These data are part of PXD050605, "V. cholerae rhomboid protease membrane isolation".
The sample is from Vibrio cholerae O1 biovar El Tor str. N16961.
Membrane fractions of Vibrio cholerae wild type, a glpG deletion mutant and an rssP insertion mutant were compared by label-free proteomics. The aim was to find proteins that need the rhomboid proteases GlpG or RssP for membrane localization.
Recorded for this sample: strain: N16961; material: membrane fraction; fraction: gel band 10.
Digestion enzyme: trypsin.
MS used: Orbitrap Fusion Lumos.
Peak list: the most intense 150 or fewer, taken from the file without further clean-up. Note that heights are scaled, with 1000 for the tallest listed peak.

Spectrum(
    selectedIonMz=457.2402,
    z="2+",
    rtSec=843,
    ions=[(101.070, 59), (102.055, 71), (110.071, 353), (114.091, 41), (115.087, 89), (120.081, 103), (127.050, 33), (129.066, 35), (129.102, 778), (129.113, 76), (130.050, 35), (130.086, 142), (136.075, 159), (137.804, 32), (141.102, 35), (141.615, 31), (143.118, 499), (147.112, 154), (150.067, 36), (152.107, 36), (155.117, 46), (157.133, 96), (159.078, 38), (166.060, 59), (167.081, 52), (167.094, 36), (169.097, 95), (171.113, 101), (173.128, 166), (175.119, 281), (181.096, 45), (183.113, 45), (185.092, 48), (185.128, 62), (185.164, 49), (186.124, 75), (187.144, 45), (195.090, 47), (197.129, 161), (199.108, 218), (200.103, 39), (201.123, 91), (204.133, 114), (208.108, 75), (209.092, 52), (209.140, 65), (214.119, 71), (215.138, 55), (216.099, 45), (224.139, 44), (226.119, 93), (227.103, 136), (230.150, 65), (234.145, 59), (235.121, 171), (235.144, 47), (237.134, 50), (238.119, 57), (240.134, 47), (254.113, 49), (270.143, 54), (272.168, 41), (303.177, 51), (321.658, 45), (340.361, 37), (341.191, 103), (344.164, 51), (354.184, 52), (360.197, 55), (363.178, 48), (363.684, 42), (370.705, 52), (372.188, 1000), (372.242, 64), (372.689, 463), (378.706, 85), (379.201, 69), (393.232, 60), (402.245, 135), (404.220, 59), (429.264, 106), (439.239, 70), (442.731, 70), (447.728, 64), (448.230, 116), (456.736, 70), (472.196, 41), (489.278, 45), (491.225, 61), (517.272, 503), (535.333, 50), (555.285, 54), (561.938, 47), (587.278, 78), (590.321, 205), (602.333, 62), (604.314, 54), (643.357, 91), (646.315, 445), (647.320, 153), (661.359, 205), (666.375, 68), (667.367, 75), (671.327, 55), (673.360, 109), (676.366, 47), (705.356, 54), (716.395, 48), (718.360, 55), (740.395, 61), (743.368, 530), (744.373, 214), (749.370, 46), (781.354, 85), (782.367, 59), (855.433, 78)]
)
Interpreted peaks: 175.119 (y1+) | 303.177 (y2+) | 402.245 (y3+) | 517.272 (y4+) | 646.315 (y5+) | 743.368 (y6+) | 372.188 (y6++) | 171.113 (b2+) | 363.178 (y6-H2O++) | 379.201 (b4-H2O+) | 143.118 (a2+) | 448.230 (p-H2O++) | 101.070 (imm Q) | 102.055 (imm E) | 129.113 (imm R) | 372.689 (y6++ isotope) | 647.320 (y5+ isotope) | 744.373 (y6+ isotope)
Best match: GLPEDVQR
Confidence in the match: secure
Modifications: none
Calculated mass: 912.4665 Da
Mass error: -0.7 ppm
Share of listed intensity explained: 38%
Bonds covered: 6 of 7
Protein match: 3'3'-cGAMP-specific phosphodiesterase 2 (VC_A0210, Q9KMV8)
Species: Vibrio cholerae
Residues the ladder does not order: G1-L2